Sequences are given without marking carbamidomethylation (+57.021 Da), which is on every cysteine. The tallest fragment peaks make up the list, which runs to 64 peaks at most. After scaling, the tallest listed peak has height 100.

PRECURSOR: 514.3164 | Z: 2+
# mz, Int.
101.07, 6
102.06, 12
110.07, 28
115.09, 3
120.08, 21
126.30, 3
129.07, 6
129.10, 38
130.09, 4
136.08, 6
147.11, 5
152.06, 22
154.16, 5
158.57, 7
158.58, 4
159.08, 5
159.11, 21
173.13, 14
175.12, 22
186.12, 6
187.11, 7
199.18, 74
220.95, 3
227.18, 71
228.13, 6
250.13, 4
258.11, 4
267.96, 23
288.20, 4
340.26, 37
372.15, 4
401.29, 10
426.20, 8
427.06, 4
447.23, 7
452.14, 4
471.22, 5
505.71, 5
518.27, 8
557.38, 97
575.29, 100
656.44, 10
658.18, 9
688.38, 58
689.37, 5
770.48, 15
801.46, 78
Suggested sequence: ILLIGAGGASR, very strong, 99%
Calculated monoisotopic mass: 1026.6186 Da; Mass error: -0.3 ppm; Matched intensity: 53%; From protein: Shikimate dehydrogenase (NADP(+)) (aroE, Q8X8F9); Species: Escherichia coli; Measured neutral mass: 1026.618 Da
Peak identities: y1 175.12 | y5 447.23 | y6 518.27 | y7 575.29 | y8 688.38 | y9 801.46 | b2 227.18 | b3 340.26 | a2 199.18 | int. GA-CO 101.07 | int. GA 129.07 | int. AS 159.08

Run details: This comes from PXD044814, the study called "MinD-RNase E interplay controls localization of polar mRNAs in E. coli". Derived from Escherichia coli. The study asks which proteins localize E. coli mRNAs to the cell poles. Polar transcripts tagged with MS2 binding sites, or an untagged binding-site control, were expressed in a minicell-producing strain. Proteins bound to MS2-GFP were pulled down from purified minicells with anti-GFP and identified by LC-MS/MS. Recorded for this sample: strain: chi1488 (minicell-producing); material: minicells (cell poles); extract: anti-GFP pull-down of MS2-GFP-bound RNA, on-bead tryptic digest. The digestion used trypsin. Note that the instrument was Q Exactive Plus. Fragment m/z values are singly charged equivalents where a charge could be assigned, and as recorded otherwise.